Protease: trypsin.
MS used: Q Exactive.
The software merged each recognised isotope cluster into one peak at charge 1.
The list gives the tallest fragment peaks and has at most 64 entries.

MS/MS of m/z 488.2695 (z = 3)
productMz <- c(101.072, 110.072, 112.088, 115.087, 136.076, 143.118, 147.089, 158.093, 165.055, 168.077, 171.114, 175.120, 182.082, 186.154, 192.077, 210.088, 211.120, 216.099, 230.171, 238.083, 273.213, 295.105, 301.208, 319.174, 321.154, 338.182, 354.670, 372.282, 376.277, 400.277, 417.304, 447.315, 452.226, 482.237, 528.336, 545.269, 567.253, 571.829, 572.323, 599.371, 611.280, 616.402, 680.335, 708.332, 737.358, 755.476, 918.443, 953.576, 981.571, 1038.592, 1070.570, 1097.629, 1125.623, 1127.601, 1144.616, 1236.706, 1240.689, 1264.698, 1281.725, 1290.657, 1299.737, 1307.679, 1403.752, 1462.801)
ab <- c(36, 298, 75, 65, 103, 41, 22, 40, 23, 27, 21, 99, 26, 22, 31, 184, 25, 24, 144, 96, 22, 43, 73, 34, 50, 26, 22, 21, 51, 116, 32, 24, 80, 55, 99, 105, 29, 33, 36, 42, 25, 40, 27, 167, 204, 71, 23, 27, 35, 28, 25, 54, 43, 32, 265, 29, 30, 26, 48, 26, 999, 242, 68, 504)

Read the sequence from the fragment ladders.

At charge 3+, a precursor m/z of 488.2695 gives a neutral mass of 1461.787 Da.

y series, C-terminal residue first, counted from water plus a proton (19.018):
y1 182.082: +163.064 = Y
y2 338.182: +156.100 = R
y4 482.237: +144.055 = a gap that could be G + S
y5 611.280: +129.043 = E
y6 708.332: +97.052 = P
From the final y ion to the full peptide (MH+): 754.46 = a gap, left open

The b series goes from the N-terminus, and its starting value is a proton (1.007):
b1 301.208: +300.201 = A with the terminal +229.16
b2 400.277: +99.069 = V
b3 528.336: +128.059 = Q
b4 599.371: +71.035 = A
b5 755.476: +156.105 = R
b7 981.571: +226.095 = a gap that could be E + P
b8 1038.592: +57.021 = G
b9 1125.623: +87.031 = S
b10 1281.725: +156.102 = R
Beyond the last b ion, up to the whole peptide (MH+, less water): 163.06 = Y

So the match is [+229.1629]-AVQARPEGSRY, and its mass works out to 1461.789 Da.

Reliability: 99%
Peak identities: 1462.801 is parent, 708.332 is y6, 230.171 is intact tag, 400.277 is b2, 136.076 is immonium Y, 528.336 is b3, 112.088 is immonium R-NH3, 301.208 is b1, 755.476 is b5, 482.237 is y4, 1097.629 is a9, 321.154 is y2-NH3, 1281.725 is b10, 1125.623 is b9, 599.371 is b4, 101.072 is immonium Q, 981.571 is b7, 1038.592 is b8, 953.576 is a7, 182.082 is y1, 1264.698 is b10-NH3, 338.182 is y2, 611.280 is y5, 918.443 is y8-NH3, 273.213 is a1, 354.670 is y6²⁺, 372.282 is a2